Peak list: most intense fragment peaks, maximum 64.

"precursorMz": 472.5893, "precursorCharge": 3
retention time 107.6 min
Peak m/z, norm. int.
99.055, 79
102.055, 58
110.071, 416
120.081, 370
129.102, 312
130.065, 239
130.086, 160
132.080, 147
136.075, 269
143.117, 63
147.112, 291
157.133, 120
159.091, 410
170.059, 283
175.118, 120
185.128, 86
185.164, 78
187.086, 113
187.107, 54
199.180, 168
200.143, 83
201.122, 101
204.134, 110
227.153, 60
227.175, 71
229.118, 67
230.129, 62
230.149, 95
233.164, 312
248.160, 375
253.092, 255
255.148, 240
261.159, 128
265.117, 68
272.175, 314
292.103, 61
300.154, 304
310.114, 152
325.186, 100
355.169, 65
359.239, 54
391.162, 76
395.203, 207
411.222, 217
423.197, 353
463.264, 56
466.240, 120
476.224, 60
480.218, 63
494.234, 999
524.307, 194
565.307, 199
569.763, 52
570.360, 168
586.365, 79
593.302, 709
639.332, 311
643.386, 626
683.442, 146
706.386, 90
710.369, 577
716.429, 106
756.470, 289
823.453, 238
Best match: HDGIAVLADLYTK (0.99)
Intensity explained: 58% | Bonds covered: 11 of 12 | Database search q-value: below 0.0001 | Organism: Sparus aurata
Fragment annotation:
494.23: b5+
593.30: b6+
710.37: y6+
110.07: imm(H)
248.16: y2+
423.20: b4+
129.10: y1-H2O+
639.33: y5+
300.15: internal LAD
147.11: y1+
136.08: imm(Y)
253.09: b2+
823.45: y7+
411.22: y3+
395.20: a4+
565.31: a6+
524.31: y4+
130.09: y1-NH3+
310.11: b3+
466.24: a5+
157.13: internal IA-CO
201.12: internal DL-CO
230.15: y2-H2O+
706.39: b7+
185.13: internal IA
265.12: internal YT
229.12: internal DL
292.10: b3-H2O+
476.22: b5-H2O+

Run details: The sample originates from Sparus aurata. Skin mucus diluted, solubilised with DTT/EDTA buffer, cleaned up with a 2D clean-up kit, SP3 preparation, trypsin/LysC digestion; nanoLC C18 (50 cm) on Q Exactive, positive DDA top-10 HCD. The sample: material: skin mucus; treatment: hypoxia. The proteins were cleaved with trypsin. These spectra were measured on Q Exactive.